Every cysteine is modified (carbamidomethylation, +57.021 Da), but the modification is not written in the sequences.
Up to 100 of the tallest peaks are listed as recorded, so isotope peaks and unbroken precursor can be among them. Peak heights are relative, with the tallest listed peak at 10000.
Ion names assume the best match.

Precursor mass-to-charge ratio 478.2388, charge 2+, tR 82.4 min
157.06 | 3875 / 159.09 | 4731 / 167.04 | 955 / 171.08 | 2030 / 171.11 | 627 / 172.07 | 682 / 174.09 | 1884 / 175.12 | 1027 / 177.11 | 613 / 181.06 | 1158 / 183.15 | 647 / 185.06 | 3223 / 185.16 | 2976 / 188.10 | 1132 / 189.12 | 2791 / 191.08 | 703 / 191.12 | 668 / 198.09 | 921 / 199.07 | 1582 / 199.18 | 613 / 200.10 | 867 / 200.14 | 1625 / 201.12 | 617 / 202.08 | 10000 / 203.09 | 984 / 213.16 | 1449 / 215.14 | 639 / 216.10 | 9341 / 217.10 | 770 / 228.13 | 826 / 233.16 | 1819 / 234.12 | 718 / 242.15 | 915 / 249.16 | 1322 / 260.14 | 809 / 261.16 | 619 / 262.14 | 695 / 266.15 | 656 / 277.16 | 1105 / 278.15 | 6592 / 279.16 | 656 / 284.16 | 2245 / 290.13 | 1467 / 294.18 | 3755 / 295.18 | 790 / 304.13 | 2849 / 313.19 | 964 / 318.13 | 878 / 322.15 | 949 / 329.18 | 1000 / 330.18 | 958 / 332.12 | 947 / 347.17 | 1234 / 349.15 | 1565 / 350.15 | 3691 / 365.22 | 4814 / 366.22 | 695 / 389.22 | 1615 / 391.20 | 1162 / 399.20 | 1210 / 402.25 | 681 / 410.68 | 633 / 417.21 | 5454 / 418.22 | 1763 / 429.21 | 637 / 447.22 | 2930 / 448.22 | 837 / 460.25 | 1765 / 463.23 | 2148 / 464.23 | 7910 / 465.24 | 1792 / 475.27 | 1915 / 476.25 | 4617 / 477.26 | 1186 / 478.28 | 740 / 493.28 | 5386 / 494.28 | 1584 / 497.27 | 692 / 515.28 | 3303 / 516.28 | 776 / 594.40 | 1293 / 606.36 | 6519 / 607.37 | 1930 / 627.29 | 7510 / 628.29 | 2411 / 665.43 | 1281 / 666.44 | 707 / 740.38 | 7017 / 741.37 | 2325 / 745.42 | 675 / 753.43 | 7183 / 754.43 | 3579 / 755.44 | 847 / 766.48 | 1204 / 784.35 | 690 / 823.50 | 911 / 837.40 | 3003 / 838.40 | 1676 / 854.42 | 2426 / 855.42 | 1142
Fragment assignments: 278.15 -> y2 +MK, 464.23 -> y3 +W, 627.29 -> y4 +Y, 740.38 -> y5 +L, 854.42 -> y6 +N, 216.10 -> b2 +TN, 329.18 -> b3 +L, 260.14 -> y2-H2O, 837.40 -> y6-NH3, 198.09 -> b2-H2O, 199.07 -> b2-NH3, 188.10 -> a2, 391.20 -> internal NLY, 463.23 -> internal LYW, 159.09 -> imm. W, 217.10 -> b2+i, 279.16 -> y2+i, 465.24 -> y3+i, 628.29 -> y4+i, 838.40 -> y6-NH3+i, 855.42 -> y6+i
Possible sequences: {"TNLYWMK": 0.98}
Error: -0.3 ppm
Bond coverage: 5 of 6
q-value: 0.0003
Taxon: Aquifex aeolicus
Measured neutral mass: 954.463 Da
Peptide ends: one end was not made by the enzyme

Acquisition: organism=Aquifex aeolicus. Conditions of this sample: strain: VF5; material: cells; medium: SME mineral medium with thiosulfate under H2/CO2; time: late exponential phase; extract: total protein extract (5% SDS), S-Trap digestion. Peptides were generated by digestion with trypsin. Precursors were fragmented using HCD; instrument: Q Exactive.